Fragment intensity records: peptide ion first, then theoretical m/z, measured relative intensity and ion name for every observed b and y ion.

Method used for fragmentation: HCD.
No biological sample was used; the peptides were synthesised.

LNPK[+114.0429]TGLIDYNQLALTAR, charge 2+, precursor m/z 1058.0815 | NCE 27
- m/z 1548.84 intensité 11.0 y14
- m/z 1447.79 intensité 11.0 y13
- m/z 1390.77 intensité 2.0 y12
- m/z 1277.68 intensité 8.0 y11
- m/z 1164.60 intensité 12.0 y10
- m/z 1049.57 intensité 7.0 y9
- m/z 1001.54 intensité 5.0 y17^2+
- m/z 951.56 intensité 2.0 b8
- m/z 944.52 intensité 100.0 y16^2+
- m/z 935.51 intensité 7.0 b16^2+
- m/z 895.99 intensité 1.0 y15^2+
- m/z 886.51 intensité 2.0 y8
- m/z 838.48 intensité 2.0 b7
- m/z 668.37 intensité 2.0 b5
- m/z 644.41 intensité 1.0 y6
- m/z 567.32 intensité 2.0 b4
- m/z 531.32 intensité 3.0 y5
- m/z 460.29 intensité 3.0 y4
- m/z 347.20 intensité 3.0 y3
- m/z 228.13 intensité 2.0 b2
- m/z 175.12 intensité 1.0 y1

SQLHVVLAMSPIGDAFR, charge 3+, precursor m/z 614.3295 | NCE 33
- m/z 1066.57 intensité 5.0 b10
- m/z 1064.52 intensité 2.0 y10
- m/z 993.48 intensité 7.0 y9
- m/z 979.54 intensité 10.0 b9
- m/z 862.44 intensité 33.0 y8
- m/z 848.50 intensité 60.0 b8
- m/z 777.46 intensité 32.0 b7
- m/z 775.41 intensité 100.0 y7
- m/z 678.36 intensité 45.0 y6
- m/z 664.38 intensité 34.0 b6
- m/z 565.27 intensité 91.0 y5
- m/z 508.25 intensité 8.0 y4
- m/z 466.24 intensité 19.0 b4
- m/z 431.72 intensité 6.0 y8^2+
- m/z 424.75 intensité 5.0 b8^2+
- m/z 393.22 intensité 30.0 y3
- m/z 389.23 intensité 3.0 b7^2+
- m/z 388.21 intensité 52.0 y7^2+
- m/z 332.69 intensité 1.0 b6^2+
- m/z 322.19 intensité 1.0 y2
- m/z 216.10 intensité 6.0 b2
- m/z 175.12 intensité 10.0 y1

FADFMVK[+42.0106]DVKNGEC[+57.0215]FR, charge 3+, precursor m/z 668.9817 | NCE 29
- m/z 1394.68 intensité 1.0 b12
- m/z 1393.69 intensité 4.0 y11
- m/z 1294.62 intensité 11.0 y10
- m/z 1124.52 intensité 16.0 y9
- m/z 1009.49 intensité 10.0 y8
- m/z 929.43 intensité 40.0 y15^2+
- m/z 910.42 intensité 15.0 y7
- m/z 893.92 intensité 100.0 y14^2+
- m/z 836.40 intensité 40.0 y13^2+
- m/z 782.33 intensité 17.0 y6
- m/z 762.87 intensité 44.0 y12^2+
- m/z 697.84 intensité 14.0 b12^2+
- m/z 697.35 intensité 38.0 y11^2+
- m/z 647.81 intensité 29.0 y10^2+
- m/z 562.76 intensité 3.0 y9^2+
- m/z 505.25 intensité 4.0 y8^2+
- m/z 482.22 intensité 4.0 y3
- m/z 481.21 intensité 1.0 b4
- m/z 455.71 intensité 4.0 y7^2+
- m/z 334.14 intensité 24.0 b3
- m/z 219.11 intensité 25.0 b2
- m/z 175.12 intensité 5.0 y1